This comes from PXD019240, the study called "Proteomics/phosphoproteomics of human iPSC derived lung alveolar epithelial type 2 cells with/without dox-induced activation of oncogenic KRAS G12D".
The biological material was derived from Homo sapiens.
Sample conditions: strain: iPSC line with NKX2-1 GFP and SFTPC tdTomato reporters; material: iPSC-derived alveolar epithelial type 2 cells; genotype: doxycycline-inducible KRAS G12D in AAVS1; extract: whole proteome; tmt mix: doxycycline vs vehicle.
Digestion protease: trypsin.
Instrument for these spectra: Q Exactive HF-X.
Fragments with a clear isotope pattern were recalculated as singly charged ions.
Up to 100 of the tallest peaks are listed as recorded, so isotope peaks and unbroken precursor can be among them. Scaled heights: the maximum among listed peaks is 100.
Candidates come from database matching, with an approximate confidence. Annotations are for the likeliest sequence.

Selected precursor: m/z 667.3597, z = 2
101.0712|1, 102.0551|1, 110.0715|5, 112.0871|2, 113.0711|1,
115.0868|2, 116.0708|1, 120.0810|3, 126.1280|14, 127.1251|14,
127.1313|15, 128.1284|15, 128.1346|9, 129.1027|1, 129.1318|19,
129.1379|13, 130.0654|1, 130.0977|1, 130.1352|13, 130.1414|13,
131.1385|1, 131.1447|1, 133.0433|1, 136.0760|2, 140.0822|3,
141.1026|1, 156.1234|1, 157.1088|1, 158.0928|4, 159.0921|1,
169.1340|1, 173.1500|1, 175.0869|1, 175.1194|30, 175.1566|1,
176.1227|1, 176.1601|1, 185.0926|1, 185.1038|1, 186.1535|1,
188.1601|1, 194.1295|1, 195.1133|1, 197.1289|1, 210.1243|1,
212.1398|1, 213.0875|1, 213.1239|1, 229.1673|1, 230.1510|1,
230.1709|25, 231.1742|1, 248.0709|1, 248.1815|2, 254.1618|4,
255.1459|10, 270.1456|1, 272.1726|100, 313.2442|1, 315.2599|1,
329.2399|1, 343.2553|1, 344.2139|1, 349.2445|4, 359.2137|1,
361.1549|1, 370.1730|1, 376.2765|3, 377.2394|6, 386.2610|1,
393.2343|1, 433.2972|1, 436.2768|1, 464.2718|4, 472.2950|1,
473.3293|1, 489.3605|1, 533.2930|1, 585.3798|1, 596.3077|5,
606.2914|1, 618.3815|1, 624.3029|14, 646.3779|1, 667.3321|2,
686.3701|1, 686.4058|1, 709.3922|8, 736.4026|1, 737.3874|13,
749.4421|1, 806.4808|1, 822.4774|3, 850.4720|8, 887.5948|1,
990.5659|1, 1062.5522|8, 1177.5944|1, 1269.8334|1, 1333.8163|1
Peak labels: 175.1194 [y1 +R], 272.1726 [y2 +P], 377.2394 [b1 +(+229.16)-F], 464.2718 [b2 +S], 624.3029 [b3 +C(+57.02)], 737.3874 [b4 +L], 850.4720 [b5 +L], 1062.5522 [b7 +PD], 157.1088 [y1-H2O], 158.0928 [y1-NH3], 254.1618 [y2-H2O], 255.1459 [y2-NH3], 370.1730 [y3-NH3], 606.2914 [b3-H2O], 349.2445 [a1], 436.2768 [a2], 596.3077 [a3], 709.3922 [a4], 822.4774 [a5], 185.0926 [internal PD-CO], 213.0875 [internal PD], 248.0709 [internal SC(+57.02)], 361.1549 [internal SC(+57.02)L], 112.0871 [immonium R-NH3], 120.0810 [immonium F], 133.0433 [immonium C(cam)], 230.1709 [cleaved tag], 126.1280 [reporter], 127.1251 [reporter], 127.1313 [reporter], 128.1284 [reporter], 128.1346 [reporter], 129.1318 [reporter], 129.1379 [reporter], 130.1352 [reporter], 130.1414 [reporter], 131.1385 [reporter], 131.1447 [reporter], 176.1227 [y1 isotope], 231.1742 [cleaved tag isotope]
Peptide: (+229.16)-FSC(+57.02)LLPDPR
P(correct): 0.99
Modifications: a TMT 6/10/11-plex tag on the N-terminus and carbamidomethylation on C3
Molecular formula: C57[13C]4H97N14[15N]O16S
Calculated mass: 1332.7063 Da
Mass error: -1.1 ppm
Backbone bonds with an ion: 7 of 8
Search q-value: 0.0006
Source protein: Golgi-specific brefeldin A-resistance guanine nucleotide exchange factor 1 (GBF1, Q92538)
Location: 684-692